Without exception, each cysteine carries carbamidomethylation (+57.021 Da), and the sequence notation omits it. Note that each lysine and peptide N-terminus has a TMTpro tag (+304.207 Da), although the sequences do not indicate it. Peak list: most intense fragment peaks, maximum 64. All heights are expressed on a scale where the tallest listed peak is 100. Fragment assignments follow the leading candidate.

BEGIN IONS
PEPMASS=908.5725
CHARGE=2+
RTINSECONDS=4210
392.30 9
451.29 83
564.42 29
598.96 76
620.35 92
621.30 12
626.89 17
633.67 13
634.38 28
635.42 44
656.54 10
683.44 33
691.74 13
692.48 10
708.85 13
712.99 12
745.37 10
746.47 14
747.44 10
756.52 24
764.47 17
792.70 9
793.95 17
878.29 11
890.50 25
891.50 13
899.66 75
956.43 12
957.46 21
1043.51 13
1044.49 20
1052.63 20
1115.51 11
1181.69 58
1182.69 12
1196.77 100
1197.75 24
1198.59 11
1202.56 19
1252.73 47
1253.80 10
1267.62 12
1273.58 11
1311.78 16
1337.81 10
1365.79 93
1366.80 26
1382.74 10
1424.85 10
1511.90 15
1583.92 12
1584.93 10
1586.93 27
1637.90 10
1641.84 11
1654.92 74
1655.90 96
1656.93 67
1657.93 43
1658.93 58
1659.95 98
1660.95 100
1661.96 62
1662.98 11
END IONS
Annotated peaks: 451.29: y1, 564.42: y2, 635.42: y3, 764.47: y4, 1196.77: y5, 598.96: y5(2+), 1311.78: y6, 656.54: y6(2+), 1424.85: y7, 712.99: y7(2+), 392.30: b1, 620.35: b3, 1052.63: b4, 1181.69: b5, 1252.73: b6, 626.89: b6(2+), 1365.79: b7, 683.44: b7(2+), 746.47: y4-H2O, 1337.81: a7, 899.66: parent-H2O(2+), 621.30: b3 isotope, 1182.69: b5 isotope, 1197.75: y5 isotope, 1253.80: b6 isotope, 1366.80: b7 isotope
Putative peptide: SLDKEAIK
Conf.: firm, 99%
Lower-ranked matches: none
Modifications: only the fixed ones; Chemical formula: C63[13C]21H145N13[15N]6O23; Monoisotopic mass: 1815.1287 Da; Mass error: +0.9 ppm; Bond coverage: 7 of 7; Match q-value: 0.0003; Precursor neutral mass: 1815.130 Da; Order not shown by the fragments: none

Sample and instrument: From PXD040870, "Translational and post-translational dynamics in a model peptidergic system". Material from Rattus norvegicus was analysed. Experimental condition: strain: Sprague Dawley; material: supraoptic nucleus (neuronal cell bodies); group: treatments mixed within TMT plex: control and 48 h water deprivation; fraction: 12. The digesting enzyme was trypsin. Instrument and fragmentation method: Orbitrap Fusion Lumos, CID. Fragments were measured at unit resolution, so match them within 0.5 m/z.